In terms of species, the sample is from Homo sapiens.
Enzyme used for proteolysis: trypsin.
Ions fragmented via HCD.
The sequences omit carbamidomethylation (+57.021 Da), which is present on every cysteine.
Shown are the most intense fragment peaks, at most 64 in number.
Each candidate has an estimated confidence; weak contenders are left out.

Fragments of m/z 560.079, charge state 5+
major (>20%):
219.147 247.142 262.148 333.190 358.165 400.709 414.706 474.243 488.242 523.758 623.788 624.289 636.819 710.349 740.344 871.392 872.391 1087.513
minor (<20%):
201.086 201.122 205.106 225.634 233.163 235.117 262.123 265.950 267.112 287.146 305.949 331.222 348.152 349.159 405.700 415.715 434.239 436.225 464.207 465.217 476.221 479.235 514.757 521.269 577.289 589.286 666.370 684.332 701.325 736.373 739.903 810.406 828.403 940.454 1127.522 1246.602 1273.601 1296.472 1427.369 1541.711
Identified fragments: 333.190 -> y2 +WK, 434.239 -> y3 +T, 521.269 -> y4 +S, 684.332 -> y5 +Y, 636.819 -> y10^2, 710.349 -> y11^2 +F, 810.406 -> y13^2 +SL, 235.117 -> b2 +HP, 358.165 -> b6^2, 828.403 -> b7 +L, 414.706 -> b7^2, 488.242 -> b8^2 +F, 523.758 -> b9^2 +A, 589.286 -> b10^2 +M, 349.159 -> b6-18^2, 405.700 -> b7-18^2, 479.235 -> b8-18^2, 514.757 -> b9-18^2, 623.788 -> b11-18^2, 624.289 -> b11-17^2, 201.122 -> internal SL, 476.221 -> internal FGDR
First choice: HPTQHNLFAMSLFGDRIFYSTWK [high]
Mods: none | Elemental formula: C131H186N34O33S | Calculated monoisotopic mass: 2795.3642 Da | Bond coverage: 12 of 22 | From protein: Pro-epidermal growth factor (EGF, P01133) | Protein positions: 243-265 | Protein's organism: Homo sapiens | Observed mass: 2795.359 Da | Order taken from the database: H1-P2, T3-N6, S11-L12, G14-F18, W22-K23